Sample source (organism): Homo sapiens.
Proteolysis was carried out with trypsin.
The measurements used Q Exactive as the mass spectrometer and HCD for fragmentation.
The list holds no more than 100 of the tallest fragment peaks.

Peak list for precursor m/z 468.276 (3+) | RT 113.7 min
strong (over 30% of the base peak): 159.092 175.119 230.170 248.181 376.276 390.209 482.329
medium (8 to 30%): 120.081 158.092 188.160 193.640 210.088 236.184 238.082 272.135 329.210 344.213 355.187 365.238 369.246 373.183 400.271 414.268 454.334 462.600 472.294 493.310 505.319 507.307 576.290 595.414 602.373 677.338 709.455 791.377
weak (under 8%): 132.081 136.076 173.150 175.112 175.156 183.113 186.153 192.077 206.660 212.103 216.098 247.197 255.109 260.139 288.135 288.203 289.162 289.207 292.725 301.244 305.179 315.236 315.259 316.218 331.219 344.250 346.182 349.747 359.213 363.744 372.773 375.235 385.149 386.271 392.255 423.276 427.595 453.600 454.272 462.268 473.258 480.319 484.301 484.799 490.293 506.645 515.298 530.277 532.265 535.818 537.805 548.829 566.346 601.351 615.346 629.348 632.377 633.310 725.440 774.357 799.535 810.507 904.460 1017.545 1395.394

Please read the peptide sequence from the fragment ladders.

The precursor at m/z 468.276, charge 3+, has a neutral mass of 1401.806 Da.

From a start of water plus a proton (19.018), the y ions read from the C-terminal end:
y1 175.119: +156.101 = R
y2 289.162: +114.043 = N
y3 390.209: +101.047 = T
y4 576.290: +186.081 = W
y5 677.338: +101.048 = T
y6 791.377: +114.039 = N
y7 904.460: +113.083 = L/I
y8 1017.545: +113.085 = L/I
From the last y ion up to MH+: 385.27 = R with the terminal +229.16

Matched peptide: (+229.16)-RLLNTWTNR. Calculated mass: 1401.804 Da. The steps do not tell L from I, so the letters chosen there are not shown by the ladders.

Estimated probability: 99%
Ion assignments:
ion	m/z
y1-NH3	158.092
immonium W	159.092
y1	175.119
b1++	193.640
intact tag	230.170
y2-NH3	272.135
y2	289.162
b4++	363.744
y3-NH3	373.183
b1	386.271
y3	390.209
b5++	414.268
prec-H2O+++	462.268
prec-NH3+++	462.600
b2-NH3	482.329
b6++	507.307
b7-H2O++	548.829
y4	576.290
b3-NH3	595.414
y5	677.338
b4-NH3	709.455
y6-NH3	774.357
y6	791.377
b5-NH3	810.507
y7	904.460
y8	1017.545